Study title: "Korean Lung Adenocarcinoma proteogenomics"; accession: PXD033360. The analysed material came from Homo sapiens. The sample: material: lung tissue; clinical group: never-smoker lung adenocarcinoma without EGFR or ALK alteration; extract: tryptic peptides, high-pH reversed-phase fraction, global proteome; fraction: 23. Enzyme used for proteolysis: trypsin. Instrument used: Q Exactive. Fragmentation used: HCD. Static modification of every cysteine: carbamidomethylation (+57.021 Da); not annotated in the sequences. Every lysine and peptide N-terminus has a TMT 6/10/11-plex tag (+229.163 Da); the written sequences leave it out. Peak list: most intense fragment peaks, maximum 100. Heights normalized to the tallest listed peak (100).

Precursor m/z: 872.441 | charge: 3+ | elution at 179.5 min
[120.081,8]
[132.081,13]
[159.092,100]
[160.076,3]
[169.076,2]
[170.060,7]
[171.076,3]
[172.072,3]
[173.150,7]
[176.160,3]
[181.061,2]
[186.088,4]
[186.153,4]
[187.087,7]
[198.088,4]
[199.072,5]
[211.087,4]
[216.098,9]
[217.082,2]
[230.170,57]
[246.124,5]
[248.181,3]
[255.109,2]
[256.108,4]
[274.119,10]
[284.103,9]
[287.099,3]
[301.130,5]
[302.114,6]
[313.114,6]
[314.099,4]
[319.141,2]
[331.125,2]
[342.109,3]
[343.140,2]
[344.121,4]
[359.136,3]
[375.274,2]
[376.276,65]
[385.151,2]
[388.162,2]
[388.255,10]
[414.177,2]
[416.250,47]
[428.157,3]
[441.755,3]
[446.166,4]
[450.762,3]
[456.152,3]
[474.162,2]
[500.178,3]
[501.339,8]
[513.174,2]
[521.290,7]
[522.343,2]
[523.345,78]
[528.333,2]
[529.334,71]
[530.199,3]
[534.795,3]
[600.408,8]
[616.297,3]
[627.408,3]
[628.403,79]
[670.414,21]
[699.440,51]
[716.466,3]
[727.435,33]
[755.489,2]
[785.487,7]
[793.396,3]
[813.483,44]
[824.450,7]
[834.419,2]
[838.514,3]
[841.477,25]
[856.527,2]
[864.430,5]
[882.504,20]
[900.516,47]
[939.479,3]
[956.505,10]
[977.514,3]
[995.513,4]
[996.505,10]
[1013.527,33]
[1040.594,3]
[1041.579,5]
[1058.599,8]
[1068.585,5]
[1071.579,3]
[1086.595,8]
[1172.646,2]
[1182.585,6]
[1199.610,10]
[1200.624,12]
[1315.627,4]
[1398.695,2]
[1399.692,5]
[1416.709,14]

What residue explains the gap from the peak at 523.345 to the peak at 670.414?
Measured gap 147.069 versus residue mass 147.068: a match to phenylalanine (F).

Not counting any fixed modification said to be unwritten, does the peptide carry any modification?
No reportable modification.

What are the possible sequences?
WLVANSWNTDWGDNGFFK
Chance of being right: 0.99

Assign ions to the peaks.
120.081 immonium F, 159.092 immonium W, 172.072 int(NG), 186.088 int(AN), 198.088 int(NT-H2O), 199.072 int(TD-H2O), 216.098 int(NT), 217.082 int(TD), 230.170 whole tag, 246.124 int(SW-CO), 256.108 int(SW-H2O), 274.119 int(SW), 287.099 int(GDN), 301.130 int(WN), 302.114 int(DW), 313.114 int(NTD-H2O), 319.141 int(NGF), 331.125 int(NTD), 344.121 int(GDNG), 359.136 int(DWG), 376.276 y1, 388.162 int(NSW), 388.255 a1, 416.250 b1, 474.162 int(DWGD), 501.339 a2, 523.345 y2, 529.334 b2, 600.408 a3, 628.403 b3, 670.414 y3, 699.440 b4, 727.435 y4, 785.487 a5, 813.483 b5, 824.450 y5-NH3, 841.477 y5, 882.504 b6-H2O, 900.516 b6, 939.479 y6-NH3, 956.505 y6, 995.513 y7-H2O, 996.505 y7-NH3, 1013.527 y7, 1058.599 a7, 1068.585 b7-H2O, 1086.595 b7, 1182.585 y8-NH3, 1199.610 y8, 1398.695 b10-H2O, 1399.692 b10-NH3, 1416.709 b10

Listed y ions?
y1, y2, y3, y4, y5, y6, y7 and y8.

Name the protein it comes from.
Cathepsin B (CTSB, P07858), residues 294 to 311.

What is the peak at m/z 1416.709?
m/z: 1416.709 | Ion: b10 | Description: the first 10 residues (WLVANSWNTD), charge 1+

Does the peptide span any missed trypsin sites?
Zero.